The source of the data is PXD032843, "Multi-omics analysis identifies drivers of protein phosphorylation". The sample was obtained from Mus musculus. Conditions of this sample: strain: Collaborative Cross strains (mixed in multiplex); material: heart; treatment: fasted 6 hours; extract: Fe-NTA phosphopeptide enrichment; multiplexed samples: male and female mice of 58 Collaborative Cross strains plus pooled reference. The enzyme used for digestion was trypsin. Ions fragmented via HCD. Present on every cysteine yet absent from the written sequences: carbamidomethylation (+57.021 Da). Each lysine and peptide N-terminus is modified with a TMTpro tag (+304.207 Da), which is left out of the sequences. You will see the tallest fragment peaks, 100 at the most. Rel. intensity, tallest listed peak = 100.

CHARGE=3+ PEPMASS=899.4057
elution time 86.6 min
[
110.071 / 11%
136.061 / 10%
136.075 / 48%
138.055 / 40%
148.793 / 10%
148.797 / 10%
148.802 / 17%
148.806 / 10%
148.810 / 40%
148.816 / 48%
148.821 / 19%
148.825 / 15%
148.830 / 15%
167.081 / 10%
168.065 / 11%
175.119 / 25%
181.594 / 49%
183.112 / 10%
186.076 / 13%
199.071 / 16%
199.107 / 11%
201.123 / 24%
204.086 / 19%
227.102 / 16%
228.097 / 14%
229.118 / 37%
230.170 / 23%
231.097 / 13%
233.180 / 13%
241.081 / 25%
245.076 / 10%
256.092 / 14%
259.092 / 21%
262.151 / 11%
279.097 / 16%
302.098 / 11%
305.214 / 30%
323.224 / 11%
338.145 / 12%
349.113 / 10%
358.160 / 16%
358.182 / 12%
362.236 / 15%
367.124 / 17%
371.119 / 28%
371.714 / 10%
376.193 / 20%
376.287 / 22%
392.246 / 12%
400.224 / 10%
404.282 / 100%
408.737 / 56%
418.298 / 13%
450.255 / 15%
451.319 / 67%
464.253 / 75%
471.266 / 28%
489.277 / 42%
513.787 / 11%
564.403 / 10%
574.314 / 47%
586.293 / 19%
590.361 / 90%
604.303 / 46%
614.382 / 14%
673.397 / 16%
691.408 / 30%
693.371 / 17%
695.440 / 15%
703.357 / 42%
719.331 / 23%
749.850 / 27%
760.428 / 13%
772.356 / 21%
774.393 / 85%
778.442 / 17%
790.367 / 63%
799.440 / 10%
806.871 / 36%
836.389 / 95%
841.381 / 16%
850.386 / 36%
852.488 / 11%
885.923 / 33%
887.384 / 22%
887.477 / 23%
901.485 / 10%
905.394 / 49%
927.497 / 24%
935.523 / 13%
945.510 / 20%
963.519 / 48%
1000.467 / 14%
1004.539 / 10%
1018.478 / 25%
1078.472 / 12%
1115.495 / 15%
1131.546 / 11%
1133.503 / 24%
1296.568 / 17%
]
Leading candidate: VWTS[+79.9663]GQVEEYDLDADDINSR (90%); or VWTSGQVEEY[+79.9663]DLDADDINSR (5%)
Mods: phosphorylation on S4
Chemical formula: C106[13C]7H172N27[15N]2O45P
Calculated mass: 2695.1975 Da
Explained intensity: 35%
From protein: Aquaporin-1 (Aqp1, Q02013)
Protein's organism: Mus musculus
Measured neutral mass: 2695.195 Da
Fragment assignments (first sequence): b1 = 404.282 | b2 = 590.361 | y7 = 790.367 | y8 = 905.394 | Imm-Y = 136.075 | y5 = 604.303 | y4 = 489.277 | b3 = 691.408 | tag ion = 305.214 | y4-H2O = 471.266 | y1 = 175.119 | y9 = 1018.478 | y10 = 1133.503 | y6 = 719.331 | a1 = 376.287 | y8-H2O = 887.384 | y7-H2O = 772.356 | y3 = 376.193 | b6-H3PO4 = 945.510 | y5-H2O = 586.293 | y11 = 1296.568 | int. VEE = 358.160 | b3-H2O = 673.397 | y10-H2O = 1115.495 | y9-H2O = 1000.467 | b4-H3PO4 = 760.428 | y3-H2O = 358.182 | y2 = 262.151 | int. DAD = 302.098